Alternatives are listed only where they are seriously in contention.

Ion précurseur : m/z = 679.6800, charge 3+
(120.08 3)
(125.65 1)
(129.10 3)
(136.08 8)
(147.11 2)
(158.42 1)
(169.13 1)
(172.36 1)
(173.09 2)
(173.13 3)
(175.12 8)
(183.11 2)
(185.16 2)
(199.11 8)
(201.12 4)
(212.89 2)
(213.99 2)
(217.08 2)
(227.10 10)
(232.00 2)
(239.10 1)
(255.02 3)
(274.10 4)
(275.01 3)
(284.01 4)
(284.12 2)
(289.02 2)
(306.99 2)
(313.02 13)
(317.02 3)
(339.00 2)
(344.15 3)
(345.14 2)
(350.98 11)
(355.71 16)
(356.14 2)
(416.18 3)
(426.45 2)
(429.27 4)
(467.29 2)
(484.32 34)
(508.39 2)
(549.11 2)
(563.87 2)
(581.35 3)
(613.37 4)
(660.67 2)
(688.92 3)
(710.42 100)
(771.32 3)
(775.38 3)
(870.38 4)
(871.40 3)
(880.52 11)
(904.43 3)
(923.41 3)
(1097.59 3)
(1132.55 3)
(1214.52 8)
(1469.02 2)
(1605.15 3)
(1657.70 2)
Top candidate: ATENPEQ[Deamidated]VASEGLPEPVLR 0.75; ATENPEQVASEGLPEPVLR via the M+1 peak 0.05; ATEN[Deamidated]PEQVASEGLPEPVLR 0.05
Observed mass: 2036.018 Da
Annotated peaks (top candidate): 173.09 [b2], 175.12 [y1], 199.11 [int(PE-28)], 217.08 [int(SE)], 227.10 [int(PE)], 274.10 [int(SEG)], 284.12 [b3-18], 345.14 [int(TEN)], 355.71 [y6^2+], 356.14 [int(PEQ[Deamidated])], 416.18 [b4], 467.29 [y4-17], 484.32 [y4], 613.37 [y5], 710.42 [y6], 771.32 [b7], 870.38 [b8], 880.52 [y8], 923.41 [b9-18], 1214.52 [b12]

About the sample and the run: Sample: Homo sapiens. The proteins were cleaved with trypsin. The spectra were recorded with HCD fragmentation.